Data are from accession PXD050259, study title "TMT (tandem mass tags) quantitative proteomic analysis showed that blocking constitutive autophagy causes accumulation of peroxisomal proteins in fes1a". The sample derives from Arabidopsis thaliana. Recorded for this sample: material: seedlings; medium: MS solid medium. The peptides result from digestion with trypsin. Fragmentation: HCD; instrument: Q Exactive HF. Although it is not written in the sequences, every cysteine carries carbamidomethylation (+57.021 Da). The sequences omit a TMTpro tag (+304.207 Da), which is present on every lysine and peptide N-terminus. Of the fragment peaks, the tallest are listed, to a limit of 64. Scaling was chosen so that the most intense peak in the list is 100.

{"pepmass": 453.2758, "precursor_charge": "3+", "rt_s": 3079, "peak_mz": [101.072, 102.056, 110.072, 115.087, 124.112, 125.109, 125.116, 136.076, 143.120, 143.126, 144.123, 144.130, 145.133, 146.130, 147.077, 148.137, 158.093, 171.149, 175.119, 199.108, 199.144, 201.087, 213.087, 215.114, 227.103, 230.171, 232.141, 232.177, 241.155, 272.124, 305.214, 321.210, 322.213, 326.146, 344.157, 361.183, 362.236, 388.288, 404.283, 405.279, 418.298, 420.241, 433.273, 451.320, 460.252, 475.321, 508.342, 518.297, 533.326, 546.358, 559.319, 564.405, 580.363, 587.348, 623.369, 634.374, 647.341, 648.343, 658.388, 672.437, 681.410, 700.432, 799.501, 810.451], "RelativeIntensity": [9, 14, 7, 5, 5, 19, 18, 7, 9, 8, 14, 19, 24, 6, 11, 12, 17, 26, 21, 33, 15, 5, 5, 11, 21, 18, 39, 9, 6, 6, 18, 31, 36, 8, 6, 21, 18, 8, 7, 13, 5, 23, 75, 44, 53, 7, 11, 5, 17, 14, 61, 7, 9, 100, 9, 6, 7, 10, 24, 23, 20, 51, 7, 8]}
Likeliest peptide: GAPGLVVVEGR
Conf.: 0.99
Modifications: only the fixed ones; Formula: C54[13C]7H105N15[15N]2O17; Calculated mass: 1356.8050 Da; Precursor mass error: +0.4 ppm; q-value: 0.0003; Measured neutral mass: 1356.806 Da; Residues whose order the peaks leave open: P3-G4
Assignments: 102.056 immonium E, 158.093 y1-NH3, 171.149 VV-CO internal, 175.119 y1, 199.144 VV internal, 215.114 y2-NH3, 232.141 y2, 305.214 intact tag, 344.157 y3-NH3, 361.183 y3, 362.236 b1, 405.279 a2, 433.273 b2, 460.252 y4, 559.319 y5, 587.348 b4, 658.388 y6, 672.437 a5, 700.432 b5, 799.501 b6